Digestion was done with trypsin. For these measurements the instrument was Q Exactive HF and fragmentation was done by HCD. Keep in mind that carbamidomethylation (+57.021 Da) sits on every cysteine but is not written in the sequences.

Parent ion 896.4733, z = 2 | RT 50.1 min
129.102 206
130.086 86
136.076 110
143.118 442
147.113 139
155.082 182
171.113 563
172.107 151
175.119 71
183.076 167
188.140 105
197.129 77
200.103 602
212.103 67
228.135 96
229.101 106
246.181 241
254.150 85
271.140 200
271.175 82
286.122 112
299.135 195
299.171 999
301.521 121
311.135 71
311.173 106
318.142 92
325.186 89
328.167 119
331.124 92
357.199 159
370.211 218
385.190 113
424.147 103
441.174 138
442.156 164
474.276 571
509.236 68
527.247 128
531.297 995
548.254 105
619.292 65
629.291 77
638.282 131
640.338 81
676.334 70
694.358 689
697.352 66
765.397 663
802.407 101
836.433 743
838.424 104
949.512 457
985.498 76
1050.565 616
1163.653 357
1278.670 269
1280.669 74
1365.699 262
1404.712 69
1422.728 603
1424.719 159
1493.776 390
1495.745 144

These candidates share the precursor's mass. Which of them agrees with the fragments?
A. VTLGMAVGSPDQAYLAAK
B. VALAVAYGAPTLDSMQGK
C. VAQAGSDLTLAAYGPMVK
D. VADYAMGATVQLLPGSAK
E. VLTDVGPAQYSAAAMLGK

Choose C, VAQAGSDLTLAAYGPMVK.

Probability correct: 99%
Peak labels: 147.113 is y1, 246.181 is y2, 474.276 is y4, 531.297 is y5, 694.358 is y6, 765.397 is y7, 836.433 is y8, 949.512 is y9, 1050.565 is y10, 1163.653 is y11, 1278.670 is y12, 1365.699 is y13, 1422.728 is y14, 1493.776 is y15, 171.113 is b2, 299.171 is b3, 370.211 is b4, 629.291 is b7, 129.102 is y1-H2O, 130.086 is y1-NH3, 1404.712 is y14-H2O, 802.407 is y16-H2O++, 838.424 is y17-NH3++, 143.118 is a2, 271.175 is a3, 155.082 is GP internal, 172.107 is AQ-CO internal, 200.103 is AQ internal, 229.101 is PM internal, 271.140 is AQA internal, 286.122 is GPM internal, 318.142 is YGP internal, 328.167 is PMV internal, 331.124 is AGSD internal, 385.190 is GPMV internal, 136.076 is Y immonium